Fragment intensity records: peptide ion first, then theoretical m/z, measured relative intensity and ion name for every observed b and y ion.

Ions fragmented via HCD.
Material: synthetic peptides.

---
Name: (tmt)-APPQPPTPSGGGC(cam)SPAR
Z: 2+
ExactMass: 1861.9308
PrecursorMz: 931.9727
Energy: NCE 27
mass: [1562.738,1465.685,1240.574,1143.521,945.421,918.525,781.873,733.346,623.371,620.791,398.260,301.207]
height: [4,1,9,1,2,2,100,1,14,4,3,19]
label: ["y16","y15","y13","y12","y10","b7","y16++","y15++","b4","y13++","b2","b1"]

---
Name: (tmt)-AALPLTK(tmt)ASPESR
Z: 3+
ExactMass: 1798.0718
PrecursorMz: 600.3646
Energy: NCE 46
mass: [1314.758,1217.705,1104.621,1003.573,796.513,714.425,695.465,657.883,656.424,646.315,612.908,609.356,582.381,577.389,575.278,552.814,488.246,485.328,372.244,301.207,262.151,175.119]
height: [20,3,6,4,4,3,11,17,4,11,7,3,5,10,8,3,14,83,100,60,59,42]
label: ["y10","y9","y8","y7","b6","y11++","b5","y10++","b9++","y6","b8++","y9++","b4","b7++","y5","y8++","y4","b3","b2","b1","y2","y1"]

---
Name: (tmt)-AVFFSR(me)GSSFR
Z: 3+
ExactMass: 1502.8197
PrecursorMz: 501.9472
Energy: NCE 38
mass: [781.445,723.390,694.413,665.361,602.317,591.827,553.273,552.783,548.311,547.344,504.795,496.251,479.249,476.284,409.219,405.714,400.276,362.198,322.187,301.207,175.119]
height: [10,2,25,16,20,27,70,16,4,100,2,14,6,13,11,7,83,3,6,32,61]
label: ["b5","y6","b4","b10++","y10++","b9++","y5","y9++","b8++","b3","b7++","y4","y8++","b6++","y3","y7++","b2","y6++","y2","b1","y1"]

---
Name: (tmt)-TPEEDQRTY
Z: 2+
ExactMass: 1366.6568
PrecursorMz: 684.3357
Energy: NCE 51
mass: [1037.453,940.401,929.441,811.358,801.383,686.356,682.315,567.289,557.313,439.230,428.271,331.218,283.129,182.081]
height: [3,3,2,5,19,16,5,82,47,9,2,100,23,31]
label: ["y8","y7","b6","y6","b5","b4","y5","y4","b3","y3","b2","b1","y2","y1"]

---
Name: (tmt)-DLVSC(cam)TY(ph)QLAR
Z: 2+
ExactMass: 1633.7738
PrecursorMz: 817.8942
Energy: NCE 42
mass: [1460.669,1290.591,1177.507,1148.490,1078.439,905.460,804.412,730.328,644.382,557.350,487.299,458.281,359.240,345.197,246.156,175.119]
height: [3,9,6,3,13,11,11,5,20,36,5,53,4,100,18,62]
label: ["b10","y10","y9","b7","y8","b6","b5","y5","b4","b3","y4","b2","y3","b1","y2","y1"]

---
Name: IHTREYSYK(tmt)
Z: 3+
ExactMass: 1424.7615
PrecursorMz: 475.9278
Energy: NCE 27
mass: [656.846,626.371,588.317,539.339,537.793,444.222,400.706,376.276,319.174,251.150]
height: [24,10,100,11,5,7,5,26,3,29]
label: ["y8++","y3","y7++","y2","y6++","b7++","b6++","y1","b5++","b2"]

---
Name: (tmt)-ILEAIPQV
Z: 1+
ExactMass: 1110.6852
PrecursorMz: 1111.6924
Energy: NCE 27
mass: [994.613,769.502,656.418,585.381,456.338,343.254,343.198]
height: [2,100,36,8,3,3,5]
label: ["b7","b5","b4","b3","b2","b1","y3"]

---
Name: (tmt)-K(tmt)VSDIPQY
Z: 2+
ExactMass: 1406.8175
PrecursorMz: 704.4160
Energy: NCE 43
mass: [888.555,773.529,686.497,587.428,549.850,501.323,444.781,407.193,310.140,182.081]
height: [35,2,3,11,2,5,100,5,4,2]
label: ["b4","b3","b2","b1","b6++","b5++","b4++","y3","y2","y1"]

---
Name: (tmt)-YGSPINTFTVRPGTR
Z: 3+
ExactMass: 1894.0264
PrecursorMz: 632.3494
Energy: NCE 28
mass: [962.514,861.467,860.965,751.907,747.424,733.404,723.397,679.881,574.812,537.287,517.791,467.267,450.255,430.241,393.733,393.234,343.209,293.675,215.624,175.119]
height: [14,77,51,51,57,47,11,40,21,89,10,9,11,87,11,33,13,6,6,100]
label: ["b7","b6","b14++","y14++","b5","b11++","y13++","y12++","y10++","b3","y9++","y8++","b2","y4","y7++","b1","y6++","y5++","y4++","y1"]

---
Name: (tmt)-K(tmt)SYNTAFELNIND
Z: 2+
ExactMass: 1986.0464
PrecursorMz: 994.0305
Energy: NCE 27
mass: [1626.889,1512.846,1399.762,1270.720,1123.651,1052.614,951.566,927.512,870.490,837.523,813.948,756.927,700.385,674.460,635.863,588.299,587.428,562.329,475.215,361.172,248.088]
height: [1,4,5,4,5,2,2,16,42,2,100,44,44,1,11,2,3,8,3,3,7]
label: ["b10","b9","b8","b7","b6","b5","b4","b12++","b11++","b3","b10++","b9++","b8++","b2","b7++","y5","b1","b6++","y4","y3","y2"]

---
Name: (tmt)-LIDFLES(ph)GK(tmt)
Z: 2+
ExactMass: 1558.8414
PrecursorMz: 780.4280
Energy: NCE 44
mass: [960.560,831.518,718.434,571.365,456.338,433.297,376.276,343.254]
height: [4,12,24,100,25,24,37,85]
label: ["b6","b5","b4","b3","b2","y2","y1","b1"]

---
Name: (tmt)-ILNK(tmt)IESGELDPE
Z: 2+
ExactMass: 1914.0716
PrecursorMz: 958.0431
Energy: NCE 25
mass: [884.516,835.990,778.477,721.935,585.387,360.140,245.113]
height: [2,100,8,4,2,1,5]
label: ["b12++","b11++","b10++","b9++","b6++","y3","y2"]